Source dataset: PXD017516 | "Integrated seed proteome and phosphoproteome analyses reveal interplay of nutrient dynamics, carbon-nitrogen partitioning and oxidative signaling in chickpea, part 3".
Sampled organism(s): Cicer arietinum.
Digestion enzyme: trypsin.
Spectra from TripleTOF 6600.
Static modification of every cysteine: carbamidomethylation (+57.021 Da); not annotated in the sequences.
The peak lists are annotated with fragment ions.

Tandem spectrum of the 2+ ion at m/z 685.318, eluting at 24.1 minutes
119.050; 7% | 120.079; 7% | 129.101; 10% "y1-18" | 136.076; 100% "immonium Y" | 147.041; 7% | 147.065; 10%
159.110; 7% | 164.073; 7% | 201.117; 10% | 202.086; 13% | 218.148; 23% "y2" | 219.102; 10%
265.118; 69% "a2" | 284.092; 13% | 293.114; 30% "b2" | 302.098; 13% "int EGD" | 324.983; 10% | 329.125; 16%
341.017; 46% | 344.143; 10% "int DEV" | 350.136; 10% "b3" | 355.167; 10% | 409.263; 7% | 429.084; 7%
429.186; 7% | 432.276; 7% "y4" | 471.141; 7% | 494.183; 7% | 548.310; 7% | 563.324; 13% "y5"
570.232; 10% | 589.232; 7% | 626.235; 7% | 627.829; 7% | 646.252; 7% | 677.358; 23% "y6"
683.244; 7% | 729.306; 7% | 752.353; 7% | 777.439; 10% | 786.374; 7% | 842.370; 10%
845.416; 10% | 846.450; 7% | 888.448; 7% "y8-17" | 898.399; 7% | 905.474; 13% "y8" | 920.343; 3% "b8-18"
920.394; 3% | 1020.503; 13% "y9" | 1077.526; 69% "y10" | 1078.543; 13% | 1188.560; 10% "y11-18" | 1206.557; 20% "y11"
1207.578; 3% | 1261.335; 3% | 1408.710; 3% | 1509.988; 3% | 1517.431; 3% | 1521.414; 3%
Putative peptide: YEGDEVNMTLAK
Assignment confidence: firm, 99%
Close rivals: none
PTMs: none
Monoisotopic mass: 1368.6231 Da
Intensity explained: 56%
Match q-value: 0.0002
From protein: Annexin (LOC101505799, A0A1S2YFJ4)
Location: 158-169
Species: Cicer arietinum
Residues whose order the peaks leave open: E5-V6, T9-L10, A11-K12